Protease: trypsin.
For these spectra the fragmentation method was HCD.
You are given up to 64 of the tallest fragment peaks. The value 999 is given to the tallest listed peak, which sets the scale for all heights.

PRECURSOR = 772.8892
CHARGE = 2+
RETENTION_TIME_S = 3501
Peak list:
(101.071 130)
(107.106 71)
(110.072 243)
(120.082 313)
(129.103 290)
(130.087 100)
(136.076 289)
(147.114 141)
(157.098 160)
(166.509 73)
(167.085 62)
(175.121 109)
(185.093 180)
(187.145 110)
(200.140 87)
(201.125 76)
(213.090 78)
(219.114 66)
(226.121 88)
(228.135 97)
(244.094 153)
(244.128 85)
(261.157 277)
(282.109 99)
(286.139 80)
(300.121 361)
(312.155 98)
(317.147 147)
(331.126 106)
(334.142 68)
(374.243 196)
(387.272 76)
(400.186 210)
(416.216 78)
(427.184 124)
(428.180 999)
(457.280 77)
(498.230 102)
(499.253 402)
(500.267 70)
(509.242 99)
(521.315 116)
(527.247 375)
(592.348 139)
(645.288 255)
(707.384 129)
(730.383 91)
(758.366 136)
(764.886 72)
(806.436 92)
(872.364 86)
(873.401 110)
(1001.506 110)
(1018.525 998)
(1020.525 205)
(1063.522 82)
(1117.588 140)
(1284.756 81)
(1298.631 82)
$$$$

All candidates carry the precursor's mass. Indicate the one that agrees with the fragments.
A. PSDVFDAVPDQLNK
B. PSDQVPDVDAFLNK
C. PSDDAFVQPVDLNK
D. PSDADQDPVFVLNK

Candidate B. For the b and y ions, the match counts are 6 for A, 13 for B, 5 for C and 5 for D.

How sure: 99%
Explained peaks:
101.07  imm(Q)
120.08  imm(F)
129.10  y1-H2O
130.09  y1-NH3
147.11  y1
157.10  a2
167.09  b2-H2O
185.09  b2
200.14  int(QV-CO)
213.09  int(PD)
219.11  int(AF)
228.14  int(QV)
244.09  int(DQ)
244.13  y2-NH3
261.16  y2
282.11  b3-H2O
286.14  int(VDA)
300.12  b3
312.16  int(VPD)
331.13  int(SDQ)
334.14  int(DAF)
374.24  y3
400.19  a4
427.18  int(PDVD)
428.18  b4
499.25  a5
509.24  b5-H2O
521.32  y4
527.25  b5
592.35  y5
645.29  int(PDVDAF)
707.38  y6
806.44  y7
1001.51  y9-NH3
1018.53  y9
1117.59  y10